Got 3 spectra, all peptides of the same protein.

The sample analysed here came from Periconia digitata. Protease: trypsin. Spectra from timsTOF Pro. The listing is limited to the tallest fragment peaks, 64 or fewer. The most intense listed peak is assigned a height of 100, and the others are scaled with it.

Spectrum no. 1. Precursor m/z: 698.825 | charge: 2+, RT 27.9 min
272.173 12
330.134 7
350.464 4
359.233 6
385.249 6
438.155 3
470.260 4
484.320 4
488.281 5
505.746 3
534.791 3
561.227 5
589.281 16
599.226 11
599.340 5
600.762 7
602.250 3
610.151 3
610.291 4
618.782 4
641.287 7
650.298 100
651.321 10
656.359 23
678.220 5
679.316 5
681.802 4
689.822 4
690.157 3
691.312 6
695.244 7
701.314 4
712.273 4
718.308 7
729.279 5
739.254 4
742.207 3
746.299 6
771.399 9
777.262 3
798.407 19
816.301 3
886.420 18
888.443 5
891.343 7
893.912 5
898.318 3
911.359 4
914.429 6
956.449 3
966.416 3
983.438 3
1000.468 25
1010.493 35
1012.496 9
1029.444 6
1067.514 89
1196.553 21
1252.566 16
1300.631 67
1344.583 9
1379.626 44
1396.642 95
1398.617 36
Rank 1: SGGQGPDFYEALR
How sure: very strong, 99%
Labelled peaks:
ion	m/z
prec	1396.642
y9	1067.514
y8	1010.493
y6	798.407
y11	1252.566
y10-H2O(2+)	589.281
b7	599.226
b9-H2O	891.343
a8	718.308
b4	330.134
b8	746.299
y3	359.233
b8-NH3	729.279
y4	488.281
y4-H2O	470.260
prec-H2O(2+)	689.822
y8(2+)	505.746

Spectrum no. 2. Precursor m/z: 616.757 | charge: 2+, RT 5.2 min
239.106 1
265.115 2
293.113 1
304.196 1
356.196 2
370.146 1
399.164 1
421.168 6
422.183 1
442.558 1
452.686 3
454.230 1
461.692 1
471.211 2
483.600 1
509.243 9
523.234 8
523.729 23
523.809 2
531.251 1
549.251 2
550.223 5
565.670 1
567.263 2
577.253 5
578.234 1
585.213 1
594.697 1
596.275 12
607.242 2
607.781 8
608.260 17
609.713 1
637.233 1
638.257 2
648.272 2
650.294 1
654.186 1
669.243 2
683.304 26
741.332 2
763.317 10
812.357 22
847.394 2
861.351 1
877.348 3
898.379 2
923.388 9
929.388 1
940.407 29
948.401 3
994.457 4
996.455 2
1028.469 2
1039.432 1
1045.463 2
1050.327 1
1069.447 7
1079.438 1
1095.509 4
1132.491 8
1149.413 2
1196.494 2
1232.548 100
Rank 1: YEQESSGYGGR
How sure: very strong, 99%
Labelled peaks:
ion	m/z
y9	940.407
y7	683.304
y8	812.357
y6	596.275
y9-NH3	923.388
y5	509.243
y10	1069.447
b3	421.168
a2	265.115
b5	637.233
b2	293.113

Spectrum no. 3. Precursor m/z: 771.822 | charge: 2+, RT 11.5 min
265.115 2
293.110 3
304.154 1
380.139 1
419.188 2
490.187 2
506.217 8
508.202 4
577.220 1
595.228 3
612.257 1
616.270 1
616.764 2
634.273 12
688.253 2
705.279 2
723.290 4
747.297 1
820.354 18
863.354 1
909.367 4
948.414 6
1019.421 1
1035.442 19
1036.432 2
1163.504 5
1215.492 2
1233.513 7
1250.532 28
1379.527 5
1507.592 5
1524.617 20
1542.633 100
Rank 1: YESQSQWQSDER
How sure: very strong, 99%
Labelled peaks:
ion	m/z
prec	1542.633
y10	1250.532
y8	1035.442
y6	820.354
y5	634.273
y4	506.217
y10-NH3	1233.513
y7	948.414
y9	1163.504
b6	723.290
b4	508.202
b7	909.367
b2	293.110
b5	595.228
a2	265.115
b6-H2O	705.279
b4-H2O	490.187
y3	419.188
y10-H2O(2+)	616.764
b5-H2O	577.220
y2	304.154
b3	380.139
b8-H2O	1019.421
y5-H2O	616.270

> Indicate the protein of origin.
Het-C-domain-containing protein (PDIGIT_LOCUS12639, A0A9W4UNZ0).

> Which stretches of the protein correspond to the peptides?
SGGQGPDFYEALR (205-217), YESQSQWQSDER (739-750), YEQESSGYGGR (847-857).

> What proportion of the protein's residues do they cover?
36 of its 980 residues (4%).